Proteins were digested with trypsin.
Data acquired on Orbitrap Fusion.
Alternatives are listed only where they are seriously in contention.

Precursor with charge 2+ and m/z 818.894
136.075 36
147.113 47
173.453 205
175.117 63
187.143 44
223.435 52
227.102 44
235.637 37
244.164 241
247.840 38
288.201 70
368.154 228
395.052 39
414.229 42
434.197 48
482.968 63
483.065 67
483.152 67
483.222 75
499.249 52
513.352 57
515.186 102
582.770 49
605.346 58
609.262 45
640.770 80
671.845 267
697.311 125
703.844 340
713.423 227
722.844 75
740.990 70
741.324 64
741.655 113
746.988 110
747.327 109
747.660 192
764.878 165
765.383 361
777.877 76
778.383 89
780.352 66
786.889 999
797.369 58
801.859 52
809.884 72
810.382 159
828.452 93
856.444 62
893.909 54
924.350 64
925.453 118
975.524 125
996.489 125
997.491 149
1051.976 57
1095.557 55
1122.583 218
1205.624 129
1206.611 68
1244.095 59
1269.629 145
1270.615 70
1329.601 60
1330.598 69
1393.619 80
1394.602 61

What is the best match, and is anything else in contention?
1. TEHM[+15.9949]FFDAERIPK | 99%

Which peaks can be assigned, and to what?
147.113 = y(1), 244.164 = y(2), 368.154 = b(3), 513.352 = y(4), 515.186 = b(4), 640.770 = b(10) 2+, 671.845 = y(11)-CH4SO 2+, 697.311 = b(11) 2+, 703.844 = y(11) 2+, 713.423 = y(6), 786.889 = parent-CH4SO 2+, 809.884 = parent-H2O 2+, 810.382 = parent-NH3 2+, 828.452 = y(7), 924.350 = b(7), 975.524 = y(8), 1122.583 = y(9), 1205.624 = y(10)-CH4SO, 1269.629 = y(10), 1393.619 = b(11)

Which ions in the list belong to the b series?
b3, b4, b7, b10 and b11.